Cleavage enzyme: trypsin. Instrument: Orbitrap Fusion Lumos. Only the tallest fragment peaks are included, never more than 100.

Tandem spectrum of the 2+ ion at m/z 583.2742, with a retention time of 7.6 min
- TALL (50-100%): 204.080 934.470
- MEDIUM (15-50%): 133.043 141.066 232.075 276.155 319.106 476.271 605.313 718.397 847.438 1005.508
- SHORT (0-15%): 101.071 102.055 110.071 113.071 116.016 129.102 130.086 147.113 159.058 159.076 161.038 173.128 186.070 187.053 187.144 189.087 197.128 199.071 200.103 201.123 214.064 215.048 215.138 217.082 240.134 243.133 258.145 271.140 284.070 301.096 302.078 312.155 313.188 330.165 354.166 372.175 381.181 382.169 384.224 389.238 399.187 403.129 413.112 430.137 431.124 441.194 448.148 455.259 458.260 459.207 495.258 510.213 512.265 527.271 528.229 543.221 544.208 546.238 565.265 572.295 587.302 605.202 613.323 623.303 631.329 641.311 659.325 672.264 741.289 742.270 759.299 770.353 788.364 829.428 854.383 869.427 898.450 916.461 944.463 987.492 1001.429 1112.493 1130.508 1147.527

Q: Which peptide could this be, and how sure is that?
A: {"C[Carbamidomethyl]ASELESLEK": "almost certain"}

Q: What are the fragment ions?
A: y(1)+ (147.113); y(2)+ (276.155); y(3)+ (389.238); y(4)+ (476.271); y(5)+ (605.313); y(6)+ (718.397); y(7)+ (847.438); y(8)+ (934.470); y(9)+ (1005.508); b(2)+ (232.075); b(3)+ (319.106); b(4)+ (448.148); y(1)-H2O+ (129.102); y(1)-NH3+ (130.086); y(2)-H2O+ (258.145); y(4)-H2O+ (458.260); y(5)-H2O+ (587.302); y(7)-H2O+ (829.428); y(8)-H2O+ (916.461); y(9)-H2O+ (987.492); b(2)-H2O+ (214.064); b(3)-H2O+ (301.096); b(4)-H2O+ (430.137); b(5)-H2O+ (543.221); b(6)-H2O+ (672.264); b(7)-H2O+ (759.299); b(9)-H2O+ (1001.429); a(1)+ (133.043); a(2)+ (204.080); AS-H2O internal (141.066); AS internal (159.076); SL-CO internal (173.128); SE-CO internal (189.087); SE-H2O internal (199.071); SL internal (201.123); EL-CO internal (215.138); SE internal (217.082); EL internal (243.133); SEL-H2O internal (312.155); SEL internal (330.165); ELE-H2O internal (354.166); ELE internal (372.175); SELE internal (459.207); immonium E (102.055)

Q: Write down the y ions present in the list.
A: y1, y2, y3, y4, y5, y6, y7, y8 and y9.

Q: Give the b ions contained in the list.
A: b2, b3 and b4.

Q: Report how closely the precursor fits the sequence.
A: With a calculated m/z of 583.2739, the error comes to +0.5 ppm.